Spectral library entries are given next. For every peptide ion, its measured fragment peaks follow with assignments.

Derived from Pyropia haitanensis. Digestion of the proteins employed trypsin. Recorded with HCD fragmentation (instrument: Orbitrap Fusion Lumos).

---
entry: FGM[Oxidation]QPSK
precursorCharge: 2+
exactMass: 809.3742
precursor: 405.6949
moz: [89.576,110.071,120.080,121.081,124.423,129.102,130.086,136.077,147.112,178.223,226.722,234.148,276.097,331.199,332.197,339.204,442.233,599.316,663.316]
relInt: [0.04,0.09,1.00,0.07,0.05,0.30,0.09,0.07,0.18,0.36,0.08,0.10,0.07,0.31,0.11,0.09,0.11,0.35,0.33]
assignment: [null,null,"Imm-F",null,null,"y1-18","y1-17",null,"y1",null,null,"y2",null,"y3",null,null,"y4-17","y6-64","y6"]
Certainty: high

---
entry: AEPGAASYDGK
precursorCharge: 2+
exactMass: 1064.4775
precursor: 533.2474
moz: [102.054,115.667,120.081,127.085,129.102,130.085,136.073,143.080,147.113,155.081,158.094,173.092,175.119,178.239,186.123,201.088,204.134,226.119,230.131,258.137,276.156,290.575,297.151,303.180,319.163,347.194,361.197,387.166,404.236,418.206,427.232,433.209,435.194,456.234,482.232,506.254,515.255,516.243,564.249,569.261,599.820,640.296,662.283,711.332,712.319,716.389,744.353,762.344,768.354,833.415,834.396,861.382,865.406]
relInt: [0.04,0.04,0.05,0.07,0.23,0.07,0.06,0.06,0.19,0.25,0.07,0.34,0.26,0.19,0.13,0.16,0.54,0.19,0.13,0.41,0.33,0.07,0.09,0.33,0.11,0.29,0.08,0.17,0.07,0.17,0.10,1.00,0.10,0.11,0.08,0.08,0.25,0.13,0.11,0.23,0.07,0.25,0.24,0.24,0.11,0.19,0.09,0.14,0.87,0.10,0.07,0.10,0.52]
assignment: ["Imm-E",null,null,null,"y1-18","y1-17",null,null,"y1","int(PG)",null,"a2",null,null,"y2-18","b2","y2","int(PGA)",null,null,null,null,null,null,"y3",null,null,null,null,null,null,"y9^2+",null,null,"y4",null,null,null,null,"y5",null,"y6",null,"y7",null,null,null,null,"y8",null,null,null,"y9"]
Certainty: high

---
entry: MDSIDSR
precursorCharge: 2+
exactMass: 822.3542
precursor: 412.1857
moz: [89.935,98.167,104.052,110.071,112.087,116.071,120.080,126.056,129.102,143.118,155.084,157.135,158.092,173.128,174.059,175.119,178.212,178.250,190.061,197.092,201.070,218.055,219.079,235.082,245.126,247.076,252.110,262.152,275.082,292.107,309.132,311.173,360.149,377.178,382.674,389.661,390.672,398.171,402.180,403.656,419.202,525.327,550.248,576.270,577.298,589.317,607.264,674.311,675.304,691.342,692.328,723.344]
relInt: [0.03,0.03,0.55,0.11,0.05,0.04,0.13,0.07,0.06,0.12,0.06,0.06,0.17,0.08,0.20,0.27,0.17,0.12,0.22,0.05,0.24,0.21,0.15,0.14,0.08,0.24,0.40,1.00,0.07,0.22,0.47,0.13,0.11,0.21,0.07,0.60,0.12,0.11,0.09,0.18,0.06,0.10,0.16,0.09,0.63,0.10,0.18,0.17,0.08,0.09,0.63,0.07]
assignment: [null,null,"Imm-M",null,"Imm-R-17",null,null,null,null,null,null,null,"y1-17",null,null,"y1",null,null,null,null,null,null,"a2",null,"y2-17","b2",null,"y2",null,null,null,null,"y3-17","y3",null,null,null,null,null,null,null,null,null,null,"y5",null,null,"y6-18","y6-17",null,"y6",null]
Certainty: high

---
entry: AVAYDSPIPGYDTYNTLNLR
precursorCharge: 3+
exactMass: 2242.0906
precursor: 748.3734
moz: [171.112,178.232,183.149,187.070,193.101,207.115,211.142,237.125,242.150,318.147,350.128,366.129,402.252,433.177,437.169,449.221,515.333,516.200,534.216,616.374,685.356,696.336,704.329,704.831,705.329,713.403,713.854,730.423,893.487,926.460,964.497,973.456,994.525,1051.501,1109.565,1272.616,1312.653,1329.647,1408.694,1409.679,1426.698,1428.665]
relInt: [0.30,0.66,0.16,0.09,0.11,0.12,0.11,0.13,0.25,0.17,0.10,0.11,0.13,0.39,0.13,0.10,0.24,0.16,0.13,0.30,0.12,0.16,0.19,0.21,0.25,0.21,0.58,0.72,0.50,0.13,0.15,0.17,0.52,0.23,0.50,0.22,0.14,0.40,0.25,0.23,1.00,0.19]
assignment: ["b2",null,null,null,null,null,null,null,"b3","int(PGY)",null,"int(YDS)","y3",null,"int(AYDS)",null,"y4",null,null,"y5",null,null,"b7",null,"y12-17^2+","y6-17","y12^2+","y6","y7",null,null,null,"y8",null,"y9","y10",null,"y11","y12-18","y12-17","y12",null]
Certainty: high

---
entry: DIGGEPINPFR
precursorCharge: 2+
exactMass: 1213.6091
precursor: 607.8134
moz: [113.429,115.087,136.075,167.080,175.119,178.205,178.244,183.150,184.072,201.124,202.083,203.079,205.099,229.119,233.095,244.088,261.092,267.115,278.114,279.113,295.114,303.144,314.102,330.121,331.106,347.137,348.135,365.149,366.146,370.637,372.215,419.241,422.238,533.287,564.233,591.210,598.271,713.311,743.426,842.342,843.360,872.463,929.480,973.377,986.512,1074.444]
relInt: [0.03,0.03,0.48,0.05,0.11,0.09,0.19,0.07,0.07,0.77,0.26,0.06,0.06,0.13,0.16,0.10,0.08,0.07,0.08,0.09,0.04,0.05,0.05,0.04,0.09,0.08,0.17,0.11,0.15,0.05,0.07,0.14,0.05,0.14,0.05,0.11,0.09,0.12,1.00,0.27,0.07,0.08,0.10,0.11,0.67,0.10]
assignment: [null,null,null,null,"y1",null,null,null,null,"a2",null,null,null,"b2",null,null,null,null,null,null,null,null,null,null,null,null,null,null,null,null,"y6^2+","y3","int(PINP)","y4",null,null,null,null,"y6",null,null,"y7","y8",null,"y9",null]
Certainty: high